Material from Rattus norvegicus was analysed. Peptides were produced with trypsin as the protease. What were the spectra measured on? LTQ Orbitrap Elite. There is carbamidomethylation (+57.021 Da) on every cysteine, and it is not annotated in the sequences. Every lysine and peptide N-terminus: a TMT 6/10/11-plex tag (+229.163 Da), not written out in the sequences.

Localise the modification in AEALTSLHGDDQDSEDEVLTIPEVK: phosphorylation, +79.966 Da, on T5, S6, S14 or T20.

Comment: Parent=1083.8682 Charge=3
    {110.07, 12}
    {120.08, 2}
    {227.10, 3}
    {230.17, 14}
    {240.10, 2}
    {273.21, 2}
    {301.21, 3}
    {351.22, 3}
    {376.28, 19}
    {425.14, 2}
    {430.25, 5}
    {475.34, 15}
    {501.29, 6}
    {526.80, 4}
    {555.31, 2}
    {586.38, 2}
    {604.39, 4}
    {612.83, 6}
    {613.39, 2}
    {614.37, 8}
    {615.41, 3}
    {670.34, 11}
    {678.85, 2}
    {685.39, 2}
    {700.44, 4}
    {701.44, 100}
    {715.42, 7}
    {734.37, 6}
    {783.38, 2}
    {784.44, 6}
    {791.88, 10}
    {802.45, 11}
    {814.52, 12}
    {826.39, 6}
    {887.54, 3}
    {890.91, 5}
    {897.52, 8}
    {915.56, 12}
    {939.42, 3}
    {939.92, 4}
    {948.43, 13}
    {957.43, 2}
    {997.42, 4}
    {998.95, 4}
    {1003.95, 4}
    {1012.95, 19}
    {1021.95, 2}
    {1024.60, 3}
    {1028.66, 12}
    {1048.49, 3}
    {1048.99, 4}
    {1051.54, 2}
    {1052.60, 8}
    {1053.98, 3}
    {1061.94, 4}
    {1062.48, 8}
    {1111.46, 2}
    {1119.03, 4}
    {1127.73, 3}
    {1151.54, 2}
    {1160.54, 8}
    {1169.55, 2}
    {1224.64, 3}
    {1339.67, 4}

It is on S14, making the peptide AEALTSLHGDDQDS(ph)EDEVLTIPEVK. The assignment to S14 agrees with b16++ at 997.42, y7 at 1028.66 and b17++ at 1061.94, while the assignment to T20 does not. Localization to S14 is in line with b11++ at 670.34, b13++ at 791.88 and b6 at 802.45; localization to S6 is not. The assignment to S14 agrees with b11++ at 670.34, b13++ at 791.88 and b6 at 802.45, while the assignment to T5 does not.

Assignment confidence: near certain
Identified fragments: y1 376.28, y2 475.34, y3 604.39, y4 701.44, y4++ 351.22, y5 814.52, y7 1028.66, y8 1127.73, b1 301.21, b2 430.25, b3 501.29, b4 614.37, b5 715.42, b6 802.45, b8 1052.60, b8++ 526.80, b9++ 555.31, b10 1224.64, b10++ 612.83, b11 1339.67, b11++ 670.34, b12++ 734.37, b13++ 791.88, b16++ 997.42, b17++ 1061.94, b18++ 1111.46, y3-H2O 586.38, b6-H2O 784.44, b7-H2O 897.52, b14-H3PO4++ 826.39, b15-H3PO4++ 890.91, b16-H3PO4++ 948.43, b17-H3PO4++ 1012.95, b18-H3PO4++ 1062.48, b19-H3PO4++ 1119.03, b20-H3PO4++ 1169.55, a1 273.21, a8 1024.60, internal PE 227.10, internal HGDD 425.14, Imm-H 110.07, whole tag 230.17